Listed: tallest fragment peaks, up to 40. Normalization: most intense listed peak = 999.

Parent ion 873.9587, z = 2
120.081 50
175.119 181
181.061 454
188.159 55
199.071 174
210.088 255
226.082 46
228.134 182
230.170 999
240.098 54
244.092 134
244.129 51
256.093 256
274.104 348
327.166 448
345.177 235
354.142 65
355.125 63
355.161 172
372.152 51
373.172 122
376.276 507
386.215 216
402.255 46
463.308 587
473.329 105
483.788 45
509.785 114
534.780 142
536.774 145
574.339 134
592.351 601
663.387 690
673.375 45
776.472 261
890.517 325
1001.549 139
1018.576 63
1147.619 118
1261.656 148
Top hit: ESGVINEQNLAESK[TMT6plex]
Confidence: almost certain, 98%
Formula: C70[13C]4H124N19[15N]O28
Error: +1.7 ppm
Matched intensity: 74%
Cleavages seen: 11 of 13
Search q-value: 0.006
Taxon: Arabidopsis thaliana
Residues the ladder does not order: E1-G3
Matched peaks: 199.071 b2-H2O; 226.082 internal NE-H2O; 228.134 internal IN; 230.170 whole tag; 244.092 internal NE; 244.129 internal SGV; 256.093 b3-H2O; 274.104 b3; 345.177 a4; 354.142 internal NEQ-H2O; 355.161 b4-H2O; 372.152 internal NEQ; 373.172 b4; 376.276 y1; 463.308 y2; 509.785 y7^2+; 574.339 y3-H2O; 592.351 y3; 663.387 y4; 776.472 y5; 890.517 y6; 1001.549 y7-NH3; 1018.576 y7; 1147.619 y8; 1261.656 y9

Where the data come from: The sample was obtained from Arabidopsis thaliana. Thylakoid membrane proteins digested, TMT 6-plex labelled, mid-pH RPLC fractionated (24 concatenated fractions, 12 combined for Fe3+-NTA IMAC phosphopeptide enrichment); nanoLC (100 cm C18, 240 min gradient) Q Exactive HCD data-dependent acquisition. Experimental condition: material: leaf thylakoid membrane; extract: phosphopeptides (Fe3+-NTA IMAC enrichment); fraction: 03. The enzyme used for digestion was trypsin. The peptides were measured on Q Exactive.